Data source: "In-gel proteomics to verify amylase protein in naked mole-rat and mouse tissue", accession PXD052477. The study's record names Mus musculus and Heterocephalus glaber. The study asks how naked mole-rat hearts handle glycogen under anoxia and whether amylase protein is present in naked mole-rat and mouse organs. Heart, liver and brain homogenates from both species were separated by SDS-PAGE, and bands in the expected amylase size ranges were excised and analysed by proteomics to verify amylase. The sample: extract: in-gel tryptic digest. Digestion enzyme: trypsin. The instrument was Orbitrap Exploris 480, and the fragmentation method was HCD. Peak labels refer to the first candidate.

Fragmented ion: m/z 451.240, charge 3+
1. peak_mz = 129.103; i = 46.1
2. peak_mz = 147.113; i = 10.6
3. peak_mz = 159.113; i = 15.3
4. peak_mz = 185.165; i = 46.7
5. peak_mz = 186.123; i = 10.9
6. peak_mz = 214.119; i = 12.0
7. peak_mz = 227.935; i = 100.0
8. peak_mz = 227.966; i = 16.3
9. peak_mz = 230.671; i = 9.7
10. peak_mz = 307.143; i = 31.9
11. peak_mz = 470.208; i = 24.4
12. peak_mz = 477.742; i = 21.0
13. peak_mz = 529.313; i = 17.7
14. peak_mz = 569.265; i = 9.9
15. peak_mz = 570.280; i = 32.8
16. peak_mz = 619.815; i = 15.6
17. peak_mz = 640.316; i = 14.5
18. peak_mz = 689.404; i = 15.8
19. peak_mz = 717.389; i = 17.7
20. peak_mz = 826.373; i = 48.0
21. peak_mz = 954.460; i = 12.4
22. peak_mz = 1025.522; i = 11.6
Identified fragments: 129.103 y1-H2O; 147.113 y1; 185.165 a2; 186.123 KG internal; 214.119 VN internal; 307.143 y2; 470.208 y3; 477.742 y8++; 569.265 y4; 570.280 y10++; 619.815 y11++; 640.316 y5; 826.373 y7; 954.460 y8; 1025.522 y9
Potential peptides:
* LVNAKGEAVYC[+57.0215]K 99%
Modifications: carbamidomethylation on C11 | Intensity explained: 64% | Backbone bonds with an ion: 10 of 11 | Observed mass: 1350.698 Da